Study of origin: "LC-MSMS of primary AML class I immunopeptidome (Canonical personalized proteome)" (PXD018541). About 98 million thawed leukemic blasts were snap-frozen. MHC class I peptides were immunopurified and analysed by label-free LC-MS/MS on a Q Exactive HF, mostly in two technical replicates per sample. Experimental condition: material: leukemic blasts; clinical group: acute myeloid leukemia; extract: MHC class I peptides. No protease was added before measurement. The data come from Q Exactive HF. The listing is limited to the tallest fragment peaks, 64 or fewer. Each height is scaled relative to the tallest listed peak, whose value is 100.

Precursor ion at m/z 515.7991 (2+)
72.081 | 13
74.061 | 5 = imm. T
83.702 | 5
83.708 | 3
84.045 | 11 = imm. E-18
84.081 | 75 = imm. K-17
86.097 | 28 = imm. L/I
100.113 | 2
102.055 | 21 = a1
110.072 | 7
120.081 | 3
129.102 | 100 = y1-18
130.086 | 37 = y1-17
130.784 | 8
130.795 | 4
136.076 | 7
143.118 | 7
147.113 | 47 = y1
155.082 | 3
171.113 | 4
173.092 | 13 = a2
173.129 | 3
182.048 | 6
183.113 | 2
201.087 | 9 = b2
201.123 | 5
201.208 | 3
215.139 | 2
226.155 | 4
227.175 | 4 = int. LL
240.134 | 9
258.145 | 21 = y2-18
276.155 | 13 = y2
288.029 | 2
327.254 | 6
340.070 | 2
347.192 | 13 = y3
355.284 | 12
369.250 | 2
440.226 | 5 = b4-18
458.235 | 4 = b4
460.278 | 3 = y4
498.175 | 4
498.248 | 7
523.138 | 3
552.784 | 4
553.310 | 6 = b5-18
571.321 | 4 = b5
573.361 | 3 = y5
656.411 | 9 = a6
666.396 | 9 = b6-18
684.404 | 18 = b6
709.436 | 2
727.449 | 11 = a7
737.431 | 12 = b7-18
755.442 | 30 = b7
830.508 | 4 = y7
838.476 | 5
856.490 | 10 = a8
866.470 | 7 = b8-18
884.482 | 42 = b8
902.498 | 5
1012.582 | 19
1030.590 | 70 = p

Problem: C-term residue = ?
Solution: Lysine (K)

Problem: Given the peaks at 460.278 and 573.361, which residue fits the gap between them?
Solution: Measured gap 113.083 versus residue mass 113.084: a match to leucine or isoleucine (L/I).

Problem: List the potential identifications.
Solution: EATRLLAEK - 0.99

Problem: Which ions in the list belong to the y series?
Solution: y1, y2, y3, y4, y5 and y7.

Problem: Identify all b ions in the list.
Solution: b2, b4, b5, b6, b7 and b8.